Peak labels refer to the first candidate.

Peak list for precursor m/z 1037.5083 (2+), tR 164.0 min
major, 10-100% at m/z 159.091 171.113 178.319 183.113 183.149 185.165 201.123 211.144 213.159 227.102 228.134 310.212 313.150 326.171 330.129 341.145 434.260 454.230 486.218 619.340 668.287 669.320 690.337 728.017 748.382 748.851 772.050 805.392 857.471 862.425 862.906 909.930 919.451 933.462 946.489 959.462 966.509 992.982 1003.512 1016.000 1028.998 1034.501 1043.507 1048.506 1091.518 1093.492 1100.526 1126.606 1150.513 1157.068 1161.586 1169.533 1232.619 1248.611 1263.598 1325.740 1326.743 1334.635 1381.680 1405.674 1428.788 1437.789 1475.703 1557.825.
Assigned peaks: y4 at 454.230, y6 +NT at 669.320, y8 +HI at 919.451, y9 +E at 1048.506, y10 +I at 1161.586, y11 +A at 1232.619, y13 +DQ at 1475.703, y16++ +DDL at 909.930, y17++ +V at 959.462, b4 at 486.218, b12 at 1405.674, precursor-NH3++ at 1028.998
Proposed sequence: (carb)-IVDDLDQAIEHINTYGSK
Conf.: 85%
Modified residues: carbamylation on the N-terminus | Theoretical neutral mass: 2073.0015 Da | Cleavages seen: 10 of 17 | Order taken from the database: D6-Q7, H11-I12, N13-T14, Y15-K18

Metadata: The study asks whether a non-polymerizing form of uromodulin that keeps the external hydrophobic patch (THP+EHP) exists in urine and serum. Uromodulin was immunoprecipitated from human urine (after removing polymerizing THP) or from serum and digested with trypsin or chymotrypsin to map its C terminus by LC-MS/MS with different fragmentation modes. Sample details: organism: Homo sapiens; method: Orbitrap Fusion Lumos, trypsin digest, EThcD. Digest: trypsin. Fragmentation | HCD.